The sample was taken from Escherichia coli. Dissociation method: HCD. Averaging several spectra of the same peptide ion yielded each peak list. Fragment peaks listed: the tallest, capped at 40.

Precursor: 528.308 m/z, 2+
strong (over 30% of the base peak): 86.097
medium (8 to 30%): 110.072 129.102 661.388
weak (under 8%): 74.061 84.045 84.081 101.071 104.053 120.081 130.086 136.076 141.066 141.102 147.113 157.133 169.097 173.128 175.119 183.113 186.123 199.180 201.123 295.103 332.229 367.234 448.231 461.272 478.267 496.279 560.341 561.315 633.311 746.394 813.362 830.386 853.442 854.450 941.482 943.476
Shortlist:
  Q[Gln->pyro-Glu]GLLTVEKKG	0.90
Mods: cyclisation to pyroglutamate on Q1; Calculated mass: 1054.6023 Da; Explained intensity: 60%; Protein: Aconitate hydratase B (acnB, P36683); Protein positions: 560-569; Order taken from the database: Q1-L4, K8-G10
Annotation: T immonium = 74.061, a1 = 84.045, K-NH3 immonium = 84.081, L/I immonium = 86.097, a2 = 141.066, int(TV-CO) = 173.128, int(TV-H2O) = 183.113, y2-H2O = 186.123, int(TV) = 201.123, y3 = 332.229, y4 = 461.272, b5-H2O = 478.267, b5 = 496.279, y5 = 560.341, y6 = 661.388